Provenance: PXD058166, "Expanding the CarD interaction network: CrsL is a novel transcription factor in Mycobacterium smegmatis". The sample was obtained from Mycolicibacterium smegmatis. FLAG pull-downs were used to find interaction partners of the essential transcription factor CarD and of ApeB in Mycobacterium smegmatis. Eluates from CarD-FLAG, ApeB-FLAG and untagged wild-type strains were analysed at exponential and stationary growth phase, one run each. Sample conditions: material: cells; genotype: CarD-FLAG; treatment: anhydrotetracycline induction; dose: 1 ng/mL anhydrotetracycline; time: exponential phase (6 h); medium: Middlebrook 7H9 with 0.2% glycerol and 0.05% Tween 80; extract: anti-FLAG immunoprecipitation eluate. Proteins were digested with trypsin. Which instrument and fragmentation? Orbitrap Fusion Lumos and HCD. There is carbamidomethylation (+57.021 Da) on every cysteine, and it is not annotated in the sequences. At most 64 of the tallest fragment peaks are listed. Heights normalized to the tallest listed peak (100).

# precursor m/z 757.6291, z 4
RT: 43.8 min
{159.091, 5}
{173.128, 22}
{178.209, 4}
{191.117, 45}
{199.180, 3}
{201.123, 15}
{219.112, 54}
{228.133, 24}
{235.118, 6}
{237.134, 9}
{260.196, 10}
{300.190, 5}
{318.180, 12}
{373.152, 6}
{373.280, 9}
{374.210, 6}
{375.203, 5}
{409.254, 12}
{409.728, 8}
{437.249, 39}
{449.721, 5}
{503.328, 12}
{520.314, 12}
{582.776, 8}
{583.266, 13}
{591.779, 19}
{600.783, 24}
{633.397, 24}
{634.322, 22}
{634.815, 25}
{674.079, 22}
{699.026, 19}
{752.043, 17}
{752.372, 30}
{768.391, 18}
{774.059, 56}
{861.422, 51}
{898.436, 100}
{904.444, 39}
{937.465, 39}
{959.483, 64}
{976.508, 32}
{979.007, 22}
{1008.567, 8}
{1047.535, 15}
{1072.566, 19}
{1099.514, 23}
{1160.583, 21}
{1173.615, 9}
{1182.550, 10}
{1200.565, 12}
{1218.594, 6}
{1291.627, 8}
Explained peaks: 503.328 -> y4, 409.728 -> y6^2+, 979.007 -> y17^2+, 1047.535 -> y18^2+, 1160.583 -> y20^2+, 774.059 -> y20^3+, 1291.627 -> y22^2+, 861.422 -> y22^3+, 219.112 -> b2, 318.180 -> b3, 191.117 -> a2, 375.203 -> int FVQ, 159.091 -> imm(W)
Leading candidate: AFVQFDPEHTVARPLPDSSDWEVTRK
Conf.: 90%
Formula: C136H203N37O42
Monoisotopic mass: 3026.4886 Da
Precursor mass error: -0.4 ppm
From protein: Fatty acid synthase (MSMEI_4637, I7GCU8)
Measured neutral mass: 3026.487 Da
Residues the ladder does not order: A1-F2, F5-D6, P7-E8, T10-D20, W21-E22, V23-K26